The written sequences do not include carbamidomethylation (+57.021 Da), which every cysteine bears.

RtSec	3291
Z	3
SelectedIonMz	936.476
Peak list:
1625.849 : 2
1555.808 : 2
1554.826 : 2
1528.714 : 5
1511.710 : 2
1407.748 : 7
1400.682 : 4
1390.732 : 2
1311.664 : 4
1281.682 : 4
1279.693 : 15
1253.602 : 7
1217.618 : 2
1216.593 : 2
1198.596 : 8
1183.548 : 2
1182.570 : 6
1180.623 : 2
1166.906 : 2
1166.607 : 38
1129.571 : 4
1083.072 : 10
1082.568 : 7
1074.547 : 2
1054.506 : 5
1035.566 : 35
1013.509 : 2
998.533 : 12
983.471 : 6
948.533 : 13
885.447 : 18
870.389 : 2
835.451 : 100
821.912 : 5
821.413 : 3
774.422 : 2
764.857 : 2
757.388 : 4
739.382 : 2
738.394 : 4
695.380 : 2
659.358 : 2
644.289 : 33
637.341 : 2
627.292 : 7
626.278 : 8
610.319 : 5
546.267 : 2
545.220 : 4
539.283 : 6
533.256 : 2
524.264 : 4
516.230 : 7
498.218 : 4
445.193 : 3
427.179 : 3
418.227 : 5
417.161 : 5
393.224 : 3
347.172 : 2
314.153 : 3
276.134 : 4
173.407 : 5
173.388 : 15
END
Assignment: VDTEAQPELAQAFQIMSIPTLMAFR
Posterior probability: 0.99
PTMs: none
Molecular formula: C125H199N31O38S2
Monoisotopic mass: 2806.4034 Da
Cleavages seen: 18 of 24
Taxon: Ferrimicrobium acidiphilum
Precursor neutral mass: 2806.406 Da
Matched peaks: 393.22 = y3 | 524.26 = y4 | 637.34 = y5 | 738.39 = y6 | 835.45 = y7 | 418.23 = y7++ | 948.53 = y8 | 1035.57 = y9 | 1166.61 = y10 | 1279.69 = y11 | 1407.75 = y12 | 1554.83 = y13 | 1625.85 = y14 | 1082.57 = y19++ | 445.19 = b4 | 516.23 = b5 | 644.29 = b6 | 870.39 = b8 | 983.47 = b9 | 1054.51 = b10 | 1182.57 = b11 | 1253.60 = b12 | 1400.68 = b13 | 1528.71 = b14 | 1390.73 = y12-NH3 | 695.38 = y12-H2O++ | 427.18 = b4-H2O | 498.22 = b5-H2O | 626.28 = b6-H2O | 1511.71 = b14-NH3 | 276.13 = internal FQ | 347.17 = internal QAF | 417.16 = internal DTEA | 539.28 = internal PELAQ | 610.32 = internal PELAQA | 1083.07 = y19++ 13C

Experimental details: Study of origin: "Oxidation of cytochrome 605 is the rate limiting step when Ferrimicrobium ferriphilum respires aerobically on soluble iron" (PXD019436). Taxon: Ferrimicrobium acidiphilum DSM 19497. For digestion, trypsin was used. Fragmentation: HCD; instrument: Orbitrap Fusion.